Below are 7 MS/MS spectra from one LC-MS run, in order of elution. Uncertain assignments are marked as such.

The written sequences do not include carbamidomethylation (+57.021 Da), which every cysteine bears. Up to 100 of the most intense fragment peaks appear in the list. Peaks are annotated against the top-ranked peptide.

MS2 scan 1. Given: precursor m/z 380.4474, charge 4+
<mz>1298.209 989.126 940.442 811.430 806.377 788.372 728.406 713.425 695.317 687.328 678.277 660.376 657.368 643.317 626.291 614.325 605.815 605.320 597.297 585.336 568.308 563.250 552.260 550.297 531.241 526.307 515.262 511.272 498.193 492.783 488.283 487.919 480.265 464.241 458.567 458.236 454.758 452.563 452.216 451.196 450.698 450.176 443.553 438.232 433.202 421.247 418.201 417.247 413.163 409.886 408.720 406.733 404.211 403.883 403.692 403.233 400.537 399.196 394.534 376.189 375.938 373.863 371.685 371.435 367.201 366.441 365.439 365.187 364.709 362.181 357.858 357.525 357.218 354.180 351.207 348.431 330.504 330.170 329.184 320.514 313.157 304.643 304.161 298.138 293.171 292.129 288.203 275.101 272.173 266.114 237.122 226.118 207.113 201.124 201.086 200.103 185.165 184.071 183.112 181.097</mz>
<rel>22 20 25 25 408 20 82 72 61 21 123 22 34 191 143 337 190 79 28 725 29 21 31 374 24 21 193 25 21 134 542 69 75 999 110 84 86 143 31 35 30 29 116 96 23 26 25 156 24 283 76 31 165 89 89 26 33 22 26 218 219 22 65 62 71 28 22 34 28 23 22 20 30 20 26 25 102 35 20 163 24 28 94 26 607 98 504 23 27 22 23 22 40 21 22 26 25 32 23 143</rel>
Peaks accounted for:
- y2 +IR, 288.203
- y3 +Q[+0.9840], 417.247
- y4 +A, 488.283
- y5 +P, 585.336
- y5++, 293.171
- y6 +K, 713.425
- y6++, 357.218
- y8++ +RD, 492.783
- y9++ +D, 550.297
- y9+++, 367.201
- y10++ +Q, 614.325
- y10+++, 409.886
- y11+++ +Y, 464.241
- y11++++, 348.431
- y12+++ +A, 487.919
- b3 +GAY, 292.129
- y5-NH3, 568.308
- y7-NH3, 811.430
- y10-H2O++, 605.320
- y10-NH3++, 605.815
- precursor-NH3++++, 376.189
- internal-AQ[+0.9840], 201.086
- internal-PAQ[+0.9840], 298.138
Rank 1: GAYQDRDKPAQ[+0.9840]IR - 0.99
Matched intensity: 55%
Protein's organism: Homo sapiens

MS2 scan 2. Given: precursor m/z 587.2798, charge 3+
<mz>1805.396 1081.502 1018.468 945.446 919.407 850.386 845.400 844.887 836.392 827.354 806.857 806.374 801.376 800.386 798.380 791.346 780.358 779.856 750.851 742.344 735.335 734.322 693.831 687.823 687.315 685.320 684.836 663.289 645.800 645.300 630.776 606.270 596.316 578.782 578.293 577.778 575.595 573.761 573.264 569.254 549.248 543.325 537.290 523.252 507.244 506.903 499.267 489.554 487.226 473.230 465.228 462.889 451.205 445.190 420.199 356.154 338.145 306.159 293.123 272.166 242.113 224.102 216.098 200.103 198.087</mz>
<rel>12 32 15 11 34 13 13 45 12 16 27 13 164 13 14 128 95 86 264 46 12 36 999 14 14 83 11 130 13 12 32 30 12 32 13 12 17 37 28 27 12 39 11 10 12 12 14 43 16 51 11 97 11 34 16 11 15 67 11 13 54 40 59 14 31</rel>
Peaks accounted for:
- y2 +MR, 306.159
- y3 +N, 420.199
- y4 +Q[+0.9840], 549.248
- y5 +G, 606.270
- y6 +G, 663.289
- y7 +A, 734.322
- y8 +G, 791.346
- y9 +Q, 919.407
- y10 +V, 1018.468
- y12++ +DR, 645.300
- y13++ +P, 693.831
- y14++ +N, 750.851
- y15++ +T, 801.376
- y16++ +S, 844.887
- b7, 742.344
- b12++, 577.778
- y13-H2O++, 684.836
- y13-NH3++, 685.320
- y16-NH3++, 836.392
- b3-H2O, 242.113
- b4-H2O, 356.154
- internal-TN-H2O, 198.087
- internal-TN, 216.098
- internal-PDRVQ, 596.316
- y12++ isotope, 645.800
Rank 1: ASTNPDRVQGAGGQ[+0.9840]NMR - 0.75 / ASTNPDRVQGAGGQN[+0.9840]MR - 0.25
Positional isomers that this scan does not fully resolve.
Protein's organism: Homo sapiens

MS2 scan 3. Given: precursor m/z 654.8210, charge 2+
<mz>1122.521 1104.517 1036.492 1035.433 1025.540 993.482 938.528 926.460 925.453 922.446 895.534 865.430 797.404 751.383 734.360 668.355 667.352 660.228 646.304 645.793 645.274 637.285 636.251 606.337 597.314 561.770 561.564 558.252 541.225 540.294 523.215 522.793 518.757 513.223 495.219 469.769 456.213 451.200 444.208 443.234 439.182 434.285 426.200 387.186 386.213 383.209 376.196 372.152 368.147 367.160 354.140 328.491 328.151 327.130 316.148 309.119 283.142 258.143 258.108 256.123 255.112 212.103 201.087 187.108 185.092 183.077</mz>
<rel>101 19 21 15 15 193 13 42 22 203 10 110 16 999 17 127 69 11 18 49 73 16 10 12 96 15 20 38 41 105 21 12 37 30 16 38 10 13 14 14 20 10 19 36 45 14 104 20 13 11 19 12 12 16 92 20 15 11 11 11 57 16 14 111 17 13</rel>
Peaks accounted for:
- y4, 386.213
- y5 +G, 443.234
- y6 +P, 540.294
- y7 +G, 597.314
- y9 +PG, 751.383
- y9++, 376.196
- y10 +N, 865.430
- y11 +G, 922.446
- y12 +A, 993.482
- y13 +Q[+0.9840], 1122.521
- y13++, 561.770
- b2 +SV, 187.108
- b3 +Q[+0.9840], 316.148
- b4 +A, 387.186
- b5 +G, 444.208
- b6 +N, 558.252
- y9-NH3, 734.360
- b5-H2O, 426.200
- b6-NH3, 541.225
- b7-H2O, 637.285
- precursor-NH3++, 646.304
- internal-Q[+0.9840]A, 201.087
- internal-NP, 212.103
- internal-Q[+0.9840]AG, 258.108
- internal-Q[+0.9840]AGN, 372.152
Rank 1: SVQ[+0.9840]AGNPGGPGPGGR - 0.99
Matched intensity: 71%
Protein's organism: Homo sapiens

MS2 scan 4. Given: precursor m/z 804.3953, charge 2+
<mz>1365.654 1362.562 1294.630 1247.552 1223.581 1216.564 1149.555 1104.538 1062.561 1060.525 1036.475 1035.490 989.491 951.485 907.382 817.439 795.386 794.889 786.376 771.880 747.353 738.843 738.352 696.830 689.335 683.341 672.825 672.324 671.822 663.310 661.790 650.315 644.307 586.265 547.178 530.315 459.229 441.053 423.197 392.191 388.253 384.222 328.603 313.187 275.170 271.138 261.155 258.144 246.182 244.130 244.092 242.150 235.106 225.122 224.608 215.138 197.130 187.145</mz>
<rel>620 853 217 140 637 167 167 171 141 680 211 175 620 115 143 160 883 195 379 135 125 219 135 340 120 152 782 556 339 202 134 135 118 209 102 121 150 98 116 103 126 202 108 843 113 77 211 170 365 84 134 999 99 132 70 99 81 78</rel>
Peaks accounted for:
- y2 +QK, 275.170
- y3 +I, 388.253
- y6 +ADD, 689.335
- y7 +K, 817.439
- y10 +AGD, 1060.525
- y11 +Y, 1223.581
- y12 +A, 1294.630
- y13 +A, 1365.654
- y13++, 683.341
- y14++ +Q, 747.353
- b2 +LQ, 242.150
- b3 +A, 313.187
- b4 +A, 384.222
- b10, 989.491
- b11 +D, 1104.538
- y2-NH3, 258.144
- y6-NH3, 672.324
- y14-H2O++, 738.352
- y14-NH3++, 738.843
- b2-NH3, 225.122
- precursor-H2O++, 794.889
- precursor-NH3++, 795.386
- internal-AY, 235.106
- internal-AGD, 244.092
- internal-DK, 244.130
- internal-QAA, 271.138
Rank 1: LQAAYAGDKADDIQK via the M+1 peak - 0.90
Matched intensity: 56%
Protein's organism: Homo sapiens

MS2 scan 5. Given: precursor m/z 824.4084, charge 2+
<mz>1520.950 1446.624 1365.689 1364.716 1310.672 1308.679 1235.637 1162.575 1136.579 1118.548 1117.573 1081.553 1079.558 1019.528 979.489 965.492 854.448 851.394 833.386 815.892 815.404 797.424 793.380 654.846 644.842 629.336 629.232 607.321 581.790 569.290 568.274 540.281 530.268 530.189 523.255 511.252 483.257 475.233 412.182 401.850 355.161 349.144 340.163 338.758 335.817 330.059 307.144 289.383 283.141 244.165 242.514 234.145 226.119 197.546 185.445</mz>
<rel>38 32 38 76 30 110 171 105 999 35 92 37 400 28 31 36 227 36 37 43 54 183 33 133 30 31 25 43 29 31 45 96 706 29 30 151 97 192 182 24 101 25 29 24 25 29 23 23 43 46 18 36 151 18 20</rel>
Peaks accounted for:
- y6, 530.268
- y7 +V, 629.336
- y9 +PA, 797.424
- y10 +G, 854.448
- y12 +PQ, 1079.558
- y12++, 540.281
- y13 +G, 1136.579
- y14 +V, 1235.637
- b3 +GPQ, 283.141
- b4 +E, 412.182
- b5 +V, 511.252
- b6 +G, 568.274
- b8 +PQ, 793.380
- b12, 1117.573
- y11-NH3, 965.492
- b9-NH3, 833.386
- a5, 483.257
- precursor-NH3++, 815.404
- internal-PQ, 226.119
- internal-GPQG, 340.163
- internal-PQE, 355.161
Rank 1: GPQEVGPQGPAVPSGGGR via the M+1 peak - 0.90
Matched intensity: 72%
Protein's organism: Homo sapiens

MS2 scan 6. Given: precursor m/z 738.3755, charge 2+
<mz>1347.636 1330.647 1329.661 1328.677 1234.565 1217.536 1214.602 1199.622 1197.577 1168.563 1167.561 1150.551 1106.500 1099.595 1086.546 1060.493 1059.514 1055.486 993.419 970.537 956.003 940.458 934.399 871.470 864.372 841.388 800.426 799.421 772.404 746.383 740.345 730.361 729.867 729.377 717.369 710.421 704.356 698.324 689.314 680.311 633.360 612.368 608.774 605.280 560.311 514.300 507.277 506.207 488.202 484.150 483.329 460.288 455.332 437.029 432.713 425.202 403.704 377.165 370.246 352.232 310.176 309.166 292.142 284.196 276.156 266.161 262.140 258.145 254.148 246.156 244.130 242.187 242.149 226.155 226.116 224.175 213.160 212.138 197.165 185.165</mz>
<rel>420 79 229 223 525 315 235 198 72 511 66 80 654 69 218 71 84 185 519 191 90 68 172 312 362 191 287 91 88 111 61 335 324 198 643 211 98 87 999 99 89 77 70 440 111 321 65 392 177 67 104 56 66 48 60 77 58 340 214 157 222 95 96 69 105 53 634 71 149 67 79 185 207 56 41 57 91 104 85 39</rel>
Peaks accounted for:
- y2 +DK, 262.140
- y3 +D, 377.165
- y4 +E, 506.207
- y5 +V, 605.280
- y6 +V, 704.356
- y7 +C, 864.372
- y8 +Q[+0.9840], 993.419
- y9 +I, 1106.500
- y10 +Q, 1234.565
- y11 +L, 1347.636
- b2 +KL, 242.187
- b3 +Q, 370.246
- b4 +I, 483.329
- b5 +Q[+0.9840], 612.368
- b6 +C, 772.404
- b7 +V, 871.470
- b8 +V, 970.537
- b9 +E, 1099.595
- b10 +D, 1214.602
- b11 +D, 1329.661
- y2-H2O, 244.130
- y4-H2O, 488.202
- y10-NH3, 1217.536
- y10-H2O++, 608.774
- b2-H2O, 224.175
- b3-H2O, 352.232
- b10-NH3, 1197.577
- a4, 455.332
- precursor-H2O++, 729.377
- precursor-NH3++, 729.867
- internal-LQ, 242.149
Rank 1: KLQIQ[+0.9840]CVVEDDK - 0.99
Matched intensity: 51%

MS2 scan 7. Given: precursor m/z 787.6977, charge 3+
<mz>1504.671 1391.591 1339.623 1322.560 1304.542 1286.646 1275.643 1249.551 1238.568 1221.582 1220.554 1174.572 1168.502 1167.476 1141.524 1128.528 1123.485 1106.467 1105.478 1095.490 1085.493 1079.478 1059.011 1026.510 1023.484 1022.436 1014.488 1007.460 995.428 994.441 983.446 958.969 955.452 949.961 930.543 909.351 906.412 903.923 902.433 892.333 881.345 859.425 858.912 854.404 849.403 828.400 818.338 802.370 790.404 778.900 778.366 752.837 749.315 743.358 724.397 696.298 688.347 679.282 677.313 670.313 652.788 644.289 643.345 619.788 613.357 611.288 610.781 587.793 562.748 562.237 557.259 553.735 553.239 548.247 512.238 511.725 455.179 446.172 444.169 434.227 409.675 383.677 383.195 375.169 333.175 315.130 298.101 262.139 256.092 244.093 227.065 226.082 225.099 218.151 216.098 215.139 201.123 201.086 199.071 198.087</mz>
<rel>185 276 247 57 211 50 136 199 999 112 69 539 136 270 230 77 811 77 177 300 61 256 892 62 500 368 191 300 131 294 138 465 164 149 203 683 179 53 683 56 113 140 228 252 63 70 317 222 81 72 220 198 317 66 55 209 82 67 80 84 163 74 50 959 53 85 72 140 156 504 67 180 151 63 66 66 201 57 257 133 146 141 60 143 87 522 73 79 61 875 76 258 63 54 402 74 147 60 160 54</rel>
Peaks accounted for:
- y2 +DK, 262.139
- y3 +A, 333.175
- y4 +T, 434.227
- y7 +DGA, 677.313
- y8 +T, 778.366
- y9 +A, 849.403
- y10 +G, 906.412
- y11 +T, 1007.460
- y12 +C, 1167.476
- y13 +H, 1304.542
- y13++, 652.788
- y14 +S, 1391.591
- y14++, 696.298
- y15 +L, 1504.671
- y15++, 752.837
- y16++ +V, 802.370
- y17++ +L, 858.912
- y18++ +S, 902.433
- y19++ +L, 958.969
- y20++ +E, 1023.484
- y21++ +A, 1059.011
- b2 +NE, 244.093
- b3 +A, 315.130
- b4 +E, 444.169
- b5 +L, 557.259
- b6 +S, 644.289
- b20++, 1014.488
- y19-H2O++, 949.961
- b2-H2O, 226.082
- b2-NH3, 227.065
- b3-NH3, 298.101
- b19-NH3++, 955.452
- a2, 216.098
- internal-EA, 201.086
- internal-LS, 201.123
- internal-SH, 225.099
Rank 1: NEAELSLVLSHCTGATDGATADK via the M+1 peak - 0.90
Matched intensity: 43%
Protein's organism: Homo sapiens

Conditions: The sample originates from Homo sapiens. Recorded for this sample: run type: fraction series; material: cell lysate tryptic digest; method: 2D SCX-RP UHPLC-MS/MS, long gradients; fraction: SCX 50 mM salt step. Digestion protease: trypsin. Peptides were fragmented with HCD.